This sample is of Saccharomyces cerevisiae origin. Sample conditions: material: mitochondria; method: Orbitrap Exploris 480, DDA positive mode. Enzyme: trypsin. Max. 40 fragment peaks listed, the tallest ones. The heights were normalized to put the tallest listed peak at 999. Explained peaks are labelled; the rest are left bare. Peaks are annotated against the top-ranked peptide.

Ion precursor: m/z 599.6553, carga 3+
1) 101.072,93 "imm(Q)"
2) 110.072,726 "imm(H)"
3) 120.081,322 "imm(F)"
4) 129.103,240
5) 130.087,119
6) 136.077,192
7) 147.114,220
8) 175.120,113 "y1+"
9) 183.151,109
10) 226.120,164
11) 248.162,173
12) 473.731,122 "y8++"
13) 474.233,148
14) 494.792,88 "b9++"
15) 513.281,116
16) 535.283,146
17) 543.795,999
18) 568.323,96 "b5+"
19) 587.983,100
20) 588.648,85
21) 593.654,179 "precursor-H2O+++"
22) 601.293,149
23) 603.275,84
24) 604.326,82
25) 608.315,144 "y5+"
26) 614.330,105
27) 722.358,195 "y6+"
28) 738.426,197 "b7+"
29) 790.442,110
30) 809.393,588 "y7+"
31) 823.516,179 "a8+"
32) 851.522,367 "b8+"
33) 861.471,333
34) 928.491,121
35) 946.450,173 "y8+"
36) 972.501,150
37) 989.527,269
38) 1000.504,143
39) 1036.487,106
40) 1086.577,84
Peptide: RPINSVALHSNFQASR - 0.90
Formula: C77H125N27O23 | Calculated monoisotopic mass: 1795.9442 Da | Mass error: -0.1 ppm | Explained intensity: 44% | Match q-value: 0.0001 | Source protein: Vacuolar protein sorting-associated protein 41 (VPS41, P38959) | Precursor neutral mass: 1795.944 Da | Residues whose order the peaks leave open: R1-S5, V6-A7, F12-S15